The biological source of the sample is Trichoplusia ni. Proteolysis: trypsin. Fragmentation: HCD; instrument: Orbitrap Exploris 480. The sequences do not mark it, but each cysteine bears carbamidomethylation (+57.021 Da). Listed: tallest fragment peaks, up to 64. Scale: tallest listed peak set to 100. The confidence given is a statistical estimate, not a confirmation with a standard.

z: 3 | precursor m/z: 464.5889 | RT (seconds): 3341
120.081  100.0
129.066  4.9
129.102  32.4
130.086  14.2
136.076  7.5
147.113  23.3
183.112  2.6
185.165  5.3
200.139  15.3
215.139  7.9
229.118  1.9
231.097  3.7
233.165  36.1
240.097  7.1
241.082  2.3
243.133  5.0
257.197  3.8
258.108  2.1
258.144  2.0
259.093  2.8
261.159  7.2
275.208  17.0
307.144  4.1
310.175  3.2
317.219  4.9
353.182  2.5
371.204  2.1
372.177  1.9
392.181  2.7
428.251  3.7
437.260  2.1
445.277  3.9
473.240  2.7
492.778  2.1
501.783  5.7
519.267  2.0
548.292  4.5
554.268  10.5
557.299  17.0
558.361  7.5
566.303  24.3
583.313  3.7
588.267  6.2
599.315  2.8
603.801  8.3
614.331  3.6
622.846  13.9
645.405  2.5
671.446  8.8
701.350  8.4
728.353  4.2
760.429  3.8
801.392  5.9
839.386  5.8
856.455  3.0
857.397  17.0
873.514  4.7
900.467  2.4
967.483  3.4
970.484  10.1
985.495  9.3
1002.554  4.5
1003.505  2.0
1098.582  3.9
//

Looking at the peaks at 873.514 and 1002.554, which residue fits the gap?
Gap 129.040: glutamate (E), residue mass 129.043.

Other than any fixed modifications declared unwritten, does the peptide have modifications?
No, there is none to report.

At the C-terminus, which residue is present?
Lysine, written K.

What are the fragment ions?
y1+	147.113
y2+	275.208
y5+	645.405
y6+	760.429
y7+	873.514
y7++	437.260
y8+	1002.554
y8++	501.783
y9++	566.303
y10++	622.846
b2+	261.159
y1-H2O+	129.102
y1-NH3+	130.086
y2-H2O+	257.197
y7-H2O++	428.251
y8-H2O++	492.778
y9-H2O++	557.299
b8-NH3+	985.495
a2+	233.165
int. LE-CO	215.139
int. LD	229.118
int. EE-CO	231.097
int. EE-H2O	241.082
int. LE	243.133
int. EE	259.093
int. DRV	371.204
int. LEE	372.177
F immonium	120.081

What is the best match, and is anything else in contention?
FLEELDRVDKK
ID confidence: secure

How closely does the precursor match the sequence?
The error is -0.5 ppm, given a calculated m/z of 464.5892.

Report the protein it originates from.
Transcription initiation factor TFIID subunit 4 isoform X1 (LOC113504292, A0A7E5WNR5), residues 758 to 768.